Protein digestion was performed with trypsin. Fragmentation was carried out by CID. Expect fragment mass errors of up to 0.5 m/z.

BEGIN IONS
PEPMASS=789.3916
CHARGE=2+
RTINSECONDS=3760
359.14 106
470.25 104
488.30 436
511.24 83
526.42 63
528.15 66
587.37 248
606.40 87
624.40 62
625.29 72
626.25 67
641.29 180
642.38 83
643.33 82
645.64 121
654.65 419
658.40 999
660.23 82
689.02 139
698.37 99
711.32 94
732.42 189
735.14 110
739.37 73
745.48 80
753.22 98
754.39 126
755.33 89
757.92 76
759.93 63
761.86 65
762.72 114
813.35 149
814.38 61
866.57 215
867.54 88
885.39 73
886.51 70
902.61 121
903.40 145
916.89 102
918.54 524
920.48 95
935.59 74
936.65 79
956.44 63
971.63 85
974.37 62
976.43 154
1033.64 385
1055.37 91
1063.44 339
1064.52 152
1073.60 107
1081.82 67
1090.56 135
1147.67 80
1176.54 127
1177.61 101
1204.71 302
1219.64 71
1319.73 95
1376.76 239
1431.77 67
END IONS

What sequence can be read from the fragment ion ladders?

Precursor neutral mass is 1576.769 Da (m/z 789.3916, charge state 2+).

Reading from the C-terminal end, the y series starts at water plus a proton (19.018):
y? 359.14: +340.12 = a gap, left open
y? 488.30: +129.16 = E
y? 587.37: +99.07 = V
y? 658.40: +71.03 = A
y? 918.54: +260.14 = a gap that could be E + M, or F + L/I, or L/I + M(+15.99), or P + Y
y? 1033.64: +115.10 = D
y? 1147.67: +114.03 = N
y? 1204.71: +57.04 = G
y? 1319.73: +115.02 = D
y? 1376.76: +57.03 = G
Spacing between the final y ion and MH+: 201.02 = a gap that could be N + S

Reading from the N-terminal end, the b series starts at a proton (1.007):
b? 660.23: +659.22 = a gap, left open
b? 920.48: +260.25 = a gap that could be E + M, or F + L/I, or L/I + M(+15.99), or P + Y
b? 1090.56: +170.08 = a gap that could be A + V, or G + L/I
b? 1219.64: +129.08 = E
b? 1431.77: +212.13 = a gap that could be D + P, or L/I + V
From the final b ion to the full peptide (MH+, water subtracted): 128.00 = K/Q

Sequence with mass gaps: (201.02 Da)GDGND(260.25 Da)AVE(212.13 Da)(K/Q).

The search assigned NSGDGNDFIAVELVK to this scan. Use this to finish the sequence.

201.02 = NS (calculated 201.075)
260.25 = FI (calculated 260.152)
212.13 = LV (calculated 212.152)
The peptide's calculated mass is 1576.773 Da.

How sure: confident, 99%
Fragment matches:
359.14 y3
488.30 y4
587.37 y5
658.40 y6
918.54 y8
1033.64 y9
1147.67 y10
1204.71 y11
1319.73 y12
1376.76 y13
689.02 y13^2
732.42 y14^2
660.23 b7
920.48 b9
1090.56 b11
1219.64 b12
1431.77 b14
470.25 y4-H2O
528.15 b6-NH3
903.40 b9-NH3
974.37 b10-NH3